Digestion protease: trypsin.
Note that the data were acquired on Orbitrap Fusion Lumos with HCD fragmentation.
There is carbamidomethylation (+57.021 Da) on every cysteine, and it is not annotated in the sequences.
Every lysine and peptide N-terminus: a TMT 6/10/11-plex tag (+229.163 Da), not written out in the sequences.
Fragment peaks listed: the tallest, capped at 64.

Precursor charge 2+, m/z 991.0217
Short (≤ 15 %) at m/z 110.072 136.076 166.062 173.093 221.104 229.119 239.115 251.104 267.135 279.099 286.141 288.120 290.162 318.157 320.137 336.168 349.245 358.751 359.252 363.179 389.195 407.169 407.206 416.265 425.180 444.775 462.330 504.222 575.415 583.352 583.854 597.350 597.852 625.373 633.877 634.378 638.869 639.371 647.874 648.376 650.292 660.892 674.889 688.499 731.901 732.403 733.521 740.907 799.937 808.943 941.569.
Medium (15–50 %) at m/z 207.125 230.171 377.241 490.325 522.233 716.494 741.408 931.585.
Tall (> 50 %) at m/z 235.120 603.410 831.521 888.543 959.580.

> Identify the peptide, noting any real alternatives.
FILLDGAPHTADYATF, 99%

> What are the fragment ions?
| m/z | ion |
|---|---|
| 110.072 | H immonium |
| 136.076 | Y immonium |
| 173.093 | internal-TA |
| 207.125 | internal-PH-28 |
| 221.104 | internal-HT-18 |
| 229.119 | internal-LD |
| 230.171 | cleaved tag |
| 235.120 | internal-PH |
| 239.115 | internal-HT |
| 251.104 | internal-DY-28 |
| 267.135 | y2 |
| 279.099 | internal-DY |
| 286.141 | internal-LDG |
| 288.120 | internal-TAD |
| 318.157 | internal-PHT-18 |
| 336.168 | internal-PHT |
| 349.245 | a1 |
| 363.179 | internal-GAPH |
| 377.241 | b1 |
| 407.206 | internal-APHT |
| 425.180 | internal-HTAD |
| 462.330 | a2 |
| 490.325 | b2 |
| 522.233 | internal-PHTAD |
| 575.415 | a3 |
| 597.350 | b9^2 |
| 603.410 | b3 |
| 638.869 | b10-18^2 |
| 647.874 | b10^2 |
| 688.499 | a4 |
| 716.494 | b4 |
| 731.901 | b12-18^2 |
| 740.907 | b12^2 |
| 831.521 | b5 |
| 888.543 | b6 |
| 931.585 | a7 |
| 941.569 | b7-18 |
| 959.580 | b7 |

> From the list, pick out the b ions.
b1, b2, b3, b4, b5, b6, b7, b9, b10 and b12.

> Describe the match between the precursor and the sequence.
Computed m/z 991.0171, giving +4.7 ppm error.

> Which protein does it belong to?
Basic membrane lipoprotein (Dhaf_2259, B8FSS9), residues 130 to 145.

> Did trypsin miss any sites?
No missed cleavages.